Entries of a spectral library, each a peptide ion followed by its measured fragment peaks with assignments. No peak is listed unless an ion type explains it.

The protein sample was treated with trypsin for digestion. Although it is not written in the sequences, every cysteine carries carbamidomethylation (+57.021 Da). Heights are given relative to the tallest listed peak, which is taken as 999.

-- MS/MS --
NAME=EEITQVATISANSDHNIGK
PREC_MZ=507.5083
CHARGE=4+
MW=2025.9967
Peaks
86.095 (999) imm L/I
204.131 (666) y2
241.080 (333) b2-H2O
340.123 (333) internal SDH
354.169 (666) b3-H2O
372.180 (333) b3
414.237 (333) y4-NH3
431.262 (333) y4
478.236 (333) y9^2
521.755 (666) y10^2
568.322 (666) y5
578.291 (666) y11^2
583.269 (666) b5-H2O
601.283 (666) b5
628.816 (999) y12^2
655.318 (666) y13-H2O^2
664.325 (999) y13^2
770.390 (999) y7
884.405 (666) y8
955.453 (666) y9
1024.497 (666) y10-H2O
1042.500 (999) y10
1155.596 (666) y11
Reliability: high